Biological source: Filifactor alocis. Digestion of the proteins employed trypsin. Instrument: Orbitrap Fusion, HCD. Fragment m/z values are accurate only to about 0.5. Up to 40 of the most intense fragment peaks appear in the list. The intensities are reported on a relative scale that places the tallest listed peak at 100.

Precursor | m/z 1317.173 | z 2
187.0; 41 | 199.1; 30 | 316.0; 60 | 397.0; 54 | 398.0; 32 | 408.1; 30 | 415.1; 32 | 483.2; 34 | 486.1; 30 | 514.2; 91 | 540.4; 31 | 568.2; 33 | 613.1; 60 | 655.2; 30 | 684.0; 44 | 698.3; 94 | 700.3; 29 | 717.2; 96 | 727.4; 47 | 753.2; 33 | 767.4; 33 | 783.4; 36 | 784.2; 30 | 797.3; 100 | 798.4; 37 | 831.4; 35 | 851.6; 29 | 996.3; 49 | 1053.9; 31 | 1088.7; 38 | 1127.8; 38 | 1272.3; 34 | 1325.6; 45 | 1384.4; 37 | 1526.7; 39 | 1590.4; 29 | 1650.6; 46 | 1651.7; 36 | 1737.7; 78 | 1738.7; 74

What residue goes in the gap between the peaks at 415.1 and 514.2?
The interval measures 99.1 and matches valine (V), residue mass 99.1.

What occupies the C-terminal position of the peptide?
K = lysine.

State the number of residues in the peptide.
Peptide length = 24 residues.

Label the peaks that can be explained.
797.3 → b8
717.2 → y6
698.3 → a7
514.2 → b5
1737.7 → y15
1738.7 → y15 M+1
613.1 → b6
316.0 → b3
397.0 → b4-18
1650.6 → y14
1325.6 → y11
187.0 → b2
798.4 → b8 M+1
1651.7 → y14 M+1
831.4 → y7
415.1 → b4
408.1 → y3
486.1 → a5
700.3 → y6-17

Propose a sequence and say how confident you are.
EGEVVVIAVSPDLSEYDNPIVFNK [very high]